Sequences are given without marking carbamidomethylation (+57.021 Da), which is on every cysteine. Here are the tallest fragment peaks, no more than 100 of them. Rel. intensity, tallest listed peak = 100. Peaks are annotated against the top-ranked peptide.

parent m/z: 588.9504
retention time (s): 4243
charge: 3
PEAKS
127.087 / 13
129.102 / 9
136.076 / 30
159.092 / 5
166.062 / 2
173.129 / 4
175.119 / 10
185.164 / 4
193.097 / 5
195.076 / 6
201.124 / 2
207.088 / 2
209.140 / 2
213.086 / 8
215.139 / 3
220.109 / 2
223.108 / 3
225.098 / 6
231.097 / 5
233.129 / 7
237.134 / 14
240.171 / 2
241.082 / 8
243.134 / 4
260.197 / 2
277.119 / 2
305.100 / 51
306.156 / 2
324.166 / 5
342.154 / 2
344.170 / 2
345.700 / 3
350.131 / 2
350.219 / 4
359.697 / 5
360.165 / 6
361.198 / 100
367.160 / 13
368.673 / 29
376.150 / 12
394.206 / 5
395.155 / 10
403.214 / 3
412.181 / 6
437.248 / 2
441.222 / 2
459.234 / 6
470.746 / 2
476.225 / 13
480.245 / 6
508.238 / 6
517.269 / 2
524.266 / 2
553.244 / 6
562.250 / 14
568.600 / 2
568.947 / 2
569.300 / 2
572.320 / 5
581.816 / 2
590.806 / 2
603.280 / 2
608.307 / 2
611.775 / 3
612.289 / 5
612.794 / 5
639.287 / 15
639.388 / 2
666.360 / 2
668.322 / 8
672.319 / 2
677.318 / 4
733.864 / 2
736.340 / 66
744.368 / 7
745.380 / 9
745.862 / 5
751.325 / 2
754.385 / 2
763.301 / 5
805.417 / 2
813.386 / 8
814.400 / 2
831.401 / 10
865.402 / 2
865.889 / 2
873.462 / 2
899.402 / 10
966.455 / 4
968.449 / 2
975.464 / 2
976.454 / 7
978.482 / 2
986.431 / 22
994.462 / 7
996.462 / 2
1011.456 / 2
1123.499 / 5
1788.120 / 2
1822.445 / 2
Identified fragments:
| m/z | ion |
|---|---|
| 136.076 | immonium Y |
| 159.092 | immonium W |
| 175.119 | y1 |
| 207.088 | b3-NH3 2+ |
| 209.140 | internal-VH-CO |
| 225.098 | internal-HS |
| 237.134 | internal-VH |
| 306.156 | internal-VHS-H2O |
| 324.166 | internal-VHS |
| 344.170 | y2-NH3 |
| 350.219 | internal-LVH |
| 361.198 | y2 |
| 368.673 | y5 2+ |
| 376.150 | internal-PYD |
| 412.181 | b3-H2O |
| 437.248 | internal-LVHS |
| 476.225 | y3 |
| 553.244 | y8-H2O 2+ |
| 562.250 | y8 2+ |
| 639.287 | y4 |
| 668.322 | y10 2+ |
| 736.340 | y5 |
| 899.402 | y6 |
| 986.431 | y7 |
| 1123.499 | y8 |
Putative peptide: (carb)-EEKLVHSYPYDWR
Posterior probability: 95%
Modifications: carbamylation on the N-terminus
Explained intensity: 53%
Bonds covered: 9 of 12
Source protein: Isoleucine--tRNA ligase, mitochondrial (IARS2, Q9NSE4)
Residues: 456-468
Protein's organism: Homo sapiens
Measured neutral mass: 1763.829 Da
Stretches of unproven order: E1-K3, L4-V5

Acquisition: Sample species: Homo sapiens. Recorded for this sample: strain: LoVo. Cleavage enzyme: trypsin. Method used for fragmentation: HCD.